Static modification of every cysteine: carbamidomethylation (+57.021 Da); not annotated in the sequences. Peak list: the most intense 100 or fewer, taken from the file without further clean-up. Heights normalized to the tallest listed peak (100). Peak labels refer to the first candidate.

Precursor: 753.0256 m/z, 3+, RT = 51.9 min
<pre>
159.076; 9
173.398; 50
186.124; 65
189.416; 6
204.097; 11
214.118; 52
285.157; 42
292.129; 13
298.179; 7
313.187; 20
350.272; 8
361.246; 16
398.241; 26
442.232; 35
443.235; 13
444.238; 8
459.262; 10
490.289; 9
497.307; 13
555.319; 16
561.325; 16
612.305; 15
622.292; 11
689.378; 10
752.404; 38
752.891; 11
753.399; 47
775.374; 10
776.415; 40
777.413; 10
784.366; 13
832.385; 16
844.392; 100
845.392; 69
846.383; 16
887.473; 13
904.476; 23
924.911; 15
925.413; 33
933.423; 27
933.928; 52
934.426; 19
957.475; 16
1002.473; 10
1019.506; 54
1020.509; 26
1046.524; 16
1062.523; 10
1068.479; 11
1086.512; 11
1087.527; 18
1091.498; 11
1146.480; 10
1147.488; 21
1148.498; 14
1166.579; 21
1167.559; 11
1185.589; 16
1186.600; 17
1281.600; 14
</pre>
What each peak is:
186.124: a2
1019.506: y9
214.118: b2
285.157: b3
776.415: y7
398.241: b4
1020.509: y9+i
904.476: y8
1166.579: y10
361.246: y3
561.325: y5
1281.600: y11
497.307: b5
1091.498: b10
689.378: y6
777.413: y7+i
1002.473: y9-NH3
490.289: y4
Interpretation: NVAIVYDSNDFDQSQAETLK
P(correct): 0.99
Runners-up: none found
Elemental formula: C97H149N25O37
Theoretical neutral mass: 2256.0546 Da
Intensity explained: 34%
Protein match: Leucine-specific-binding protein (livK, A0A0D8FQH3)
Precursor neutral mass: 2256.055 Da
Stretches of unproven order: N1-V2, Y6-N9, T18-K20

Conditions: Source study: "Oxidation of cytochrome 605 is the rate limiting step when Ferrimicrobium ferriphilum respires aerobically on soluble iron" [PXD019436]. This sample is of Ferrimicrobium acidiphilum DSM 19497 origin. Conditions of this sample: run type: fraction series; strain: DSM 19497; material: cells; fraction: basic reverse phase fraction 01. The protease here was trypsin. The peptide ions were fragmented by HCD; the mass spectrometer was Orbitrap Fusion.